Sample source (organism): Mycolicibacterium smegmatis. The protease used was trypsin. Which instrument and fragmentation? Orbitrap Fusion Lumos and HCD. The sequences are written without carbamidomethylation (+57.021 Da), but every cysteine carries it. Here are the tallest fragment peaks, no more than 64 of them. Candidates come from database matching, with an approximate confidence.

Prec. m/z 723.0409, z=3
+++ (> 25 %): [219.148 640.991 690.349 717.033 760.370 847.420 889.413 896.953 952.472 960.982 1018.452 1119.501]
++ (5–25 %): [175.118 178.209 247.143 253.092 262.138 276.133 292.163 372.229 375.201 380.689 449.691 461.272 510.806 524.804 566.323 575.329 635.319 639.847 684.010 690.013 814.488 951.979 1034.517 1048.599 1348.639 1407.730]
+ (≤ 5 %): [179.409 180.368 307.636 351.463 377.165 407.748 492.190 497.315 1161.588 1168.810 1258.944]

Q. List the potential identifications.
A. VFQVLRAPHTEEPTNWSR [confident, 99%]

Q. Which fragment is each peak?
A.
y1	175.118
y6	760.370
y6++	380.689
y7	889.413
y8	1018.452
y9	1119.501
y14++	847.420
y15++	896.953
y16++	960.982
y16+++	640.991
y17++	1034.517
y17+++	690.013
b2	247.143
b3	375.201
b6++	372.229
b7	814.488
b7++	407.748
b9	1048.599
b9++	524.804
b10++	575.329
b11++	639.847
b12	1407.730
y16-H2O++	951.979
y16-NH3++	952.472
b10-H2O++	566.323
a2	219.148
precursor-H2O+++	717.033
internal FQ	276.133
internal QVLR	497.315
y17+++ 13C	690.349